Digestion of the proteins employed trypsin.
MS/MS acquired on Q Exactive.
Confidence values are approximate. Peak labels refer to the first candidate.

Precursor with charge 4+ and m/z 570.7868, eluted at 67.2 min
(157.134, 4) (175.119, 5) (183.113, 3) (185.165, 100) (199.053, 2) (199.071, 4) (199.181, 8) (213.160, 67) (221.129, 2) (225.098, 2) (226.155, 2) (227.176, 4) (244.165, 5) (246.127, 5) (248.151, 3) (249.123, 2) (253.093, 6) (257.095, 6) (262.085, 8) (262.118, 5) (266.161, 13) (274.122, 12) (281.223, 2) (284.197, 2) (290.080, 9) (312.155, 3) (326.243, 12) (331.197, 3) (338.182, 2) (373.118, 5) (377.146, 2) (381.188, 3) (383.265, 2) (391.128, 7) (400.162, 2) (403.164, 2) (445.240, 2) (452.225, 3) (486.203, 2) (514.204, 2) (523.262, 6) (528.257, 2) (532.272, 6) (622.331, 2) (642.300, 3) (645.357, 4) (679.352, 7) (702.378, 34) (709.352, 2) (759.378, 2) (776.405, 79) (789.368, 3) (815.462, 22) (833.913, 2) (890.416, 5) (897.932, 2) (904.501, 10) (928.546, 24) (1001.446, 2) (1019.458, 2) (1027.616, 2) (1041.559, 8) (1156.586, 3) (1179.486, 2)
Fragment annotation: a2 at 185.17 | y7 at 776.41 | b2 at 213.16 | HK internal at 266.16 | LC[Carbamidomethyl] internal at 274.12 | b3 at 326.24 | y8 at 904.50 | C[Carbamidomethyl]E internal at 290.08 | y9 at 1041.56 | C[Carbamidomethyl]E-CO internal at 262.09 | y6 at 679.35 | C[Carbamidomethyl]ET internal at 391.13 | y4 at 523.26 | DH internal at 253.09 | y1 at 175.12 | LC[Carbamidomethyl]-CO internal at 246.13 | C[Carbamidomethyl]ET-H2O internal at 373.12 | FN internal at 262.12 | y3 at 452.23 | DHK internal at 381.19 | y10 at 1156.59 | TF-CO internal at 221.13 | y2 at 338.18 | LC[Carbamidomethyl]E internal at 403.16 | FDHK internal at 528.26 | y7-NH3 at 759.38 | y5 at 622.33 | y15²⁺ at 897.93 | DH-CO internal at 225.10 | FDH internal at 400.16 | KP internal at 226.16 | TF internal at 249.12 | NFD internal at 377.15 | NFDH internal at 514.20 | y12²⁺ at 709.35
Best hit: IVLC[Carbamidomethyl]ETFNFDHKPGVANYR (99%)
Formula: C103H154N28O29S | Calculated mass: 2279.1157 Da | Mass error: +1.0 ppm | Explained intensity: 70% | Measured neutral mass: 2279.118 Da